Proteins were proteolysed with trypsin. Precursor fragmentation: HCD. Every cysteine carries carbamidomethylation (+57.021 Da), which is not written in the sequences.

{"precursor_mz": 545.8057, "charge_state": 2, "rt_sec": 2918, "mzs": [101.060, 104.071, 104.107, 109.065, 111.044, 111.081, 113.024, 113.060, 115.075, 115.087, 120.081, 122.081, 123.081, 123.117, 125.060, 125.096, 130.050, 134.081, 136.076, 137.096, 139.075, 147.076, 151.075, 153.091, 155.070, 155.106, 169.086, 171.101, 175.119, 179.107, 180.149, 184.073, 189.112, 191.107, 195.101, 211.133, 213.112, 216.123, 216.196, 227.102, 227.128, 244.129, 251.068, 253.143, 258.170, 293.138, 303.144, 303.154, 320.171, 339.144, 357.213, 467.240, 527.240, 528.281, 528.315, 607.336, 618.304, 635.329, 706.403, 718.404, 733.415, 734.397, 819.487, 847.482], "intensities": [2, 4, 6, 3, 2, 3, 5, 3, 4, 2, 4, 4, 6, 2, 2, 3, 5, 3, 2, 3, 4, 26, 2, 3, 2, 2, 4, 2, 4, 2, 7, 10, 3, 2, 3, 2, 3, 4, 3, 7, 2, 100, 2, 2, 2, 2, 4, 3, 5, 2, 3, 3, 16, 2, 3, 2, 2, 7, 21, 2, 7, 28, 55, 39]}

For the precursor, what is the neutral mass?
Mass (neutral) 1089.597 Da, computed as (m/z − 1.00728) × 2.

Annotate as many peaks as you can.
F immonium = 120.08; y_1-NH3 = 130.05; Y immonium = 136.08; y_1 = 147.08; y_2-NH3 = 227.10; y_2 = 244.13; b_2-NH3 = 303.14; b_2 = 320.17; y_3 = 357.21; b_3 = 467.24; a_5 = 607.34; b_5-NH3 = 618.30; b_5 = 635.33; a_6 = 706.40; b_6 = 734.40; a_7 = 819.49; b_7 = 847.48

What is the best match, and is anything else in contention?
YRFPAVLPQ [0.99]

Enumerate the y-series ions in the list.
y1, y2 and y3.

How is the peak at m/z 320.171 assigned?
Peak at m/z 320.171, assigned b_2: the first 2 residues (YR), charge 1+.

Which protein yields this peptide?
Vitellogenin-2 (VTG2, P02845, Gallus gallus), residues 287 to 295 (shared; other genes: 1).

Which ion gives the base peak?
That's y_2 at m/z 244.129, in other words the last 2 residues (PQ), charge 1+.